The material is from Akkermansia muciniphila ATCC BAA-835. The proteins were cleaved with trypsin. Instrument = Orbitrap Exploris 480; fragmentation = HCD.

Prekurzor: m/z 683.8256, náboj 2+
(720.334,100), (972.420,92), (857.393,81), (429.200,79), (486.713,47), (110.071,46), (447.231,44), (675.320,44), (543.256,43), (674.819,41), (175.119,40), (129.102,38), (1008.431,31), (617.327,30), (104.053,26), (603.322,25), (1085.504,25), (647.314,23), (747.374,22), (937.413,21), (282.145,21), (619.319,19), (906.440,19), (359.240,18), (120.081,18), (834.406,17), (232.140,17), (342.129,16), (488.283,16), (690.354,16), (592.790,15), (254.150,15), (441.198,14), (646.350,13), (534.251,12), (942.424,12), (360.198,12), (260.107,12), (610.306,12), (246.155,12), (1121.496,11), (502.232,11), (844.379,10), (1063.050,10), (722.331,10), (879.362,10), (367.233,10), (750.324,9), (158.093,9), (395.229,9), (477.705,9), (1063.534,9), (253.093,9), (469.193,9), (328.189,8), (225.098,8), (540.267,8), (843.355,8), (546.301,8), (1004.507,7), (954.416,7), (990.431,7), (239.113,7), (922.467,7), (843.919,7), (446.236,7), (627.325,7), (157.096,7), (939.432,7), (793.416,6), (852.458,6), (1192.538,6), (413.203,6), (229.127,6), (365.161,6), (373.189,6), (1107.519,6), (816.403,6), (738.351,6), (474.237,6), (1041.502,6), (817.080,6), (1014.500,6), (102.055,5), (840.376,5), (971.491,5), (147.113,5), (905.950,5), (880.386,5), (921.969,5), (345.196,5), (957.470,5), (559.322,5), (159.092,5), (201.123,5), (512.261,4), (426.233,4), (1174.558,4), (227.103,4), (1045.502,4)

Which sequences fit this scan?
- (pyro)-QAVLDHCEELAR | 99%

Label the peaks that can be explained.
* 720.334 = y6
* 972.420 = y8
* 857.393 = y7
* 429.200 = y7 2+
* 486.713 = y8 2+
* 110.071 = imm(H)
* 675.320 = prec-H2O 2+ M+1
* 543.256 = y9 2+
* 674.819 = prec-H2O 2+
* 175.119 = y1
* 617.327 = y5
* 1085.504 = y9
* 647.314 = b6
* 282.145 = b3
* 619.319 = a6
* 359.240 = y3
* 488.283 = y4
* 592.790 = y10 2+
* 254.150 = a3
* 534.251 = y9-H2O 2+
* 246.155 = y2
* 1121.496 = b10
* 722.331 = a7
* 879.362 = b8
* 367.233 = a4
* 750.324 = b7
* 158.093 = y1-NH3
* 395.229 = b4
* 477.705 = y8-H2O 2+
* 253.093 = DH internal
* 328.189 = VLD internal
* 225.098 = DH-CO internal
* 954.416 = y8-H2O
* 1192.538 = b11
* 229.127 = y2-NH3
* 102.055 = imm(E)

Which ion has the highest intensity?
Peak at m/z 720.334, assigned y6: the last 6 residues (CEELAR), charge 1+.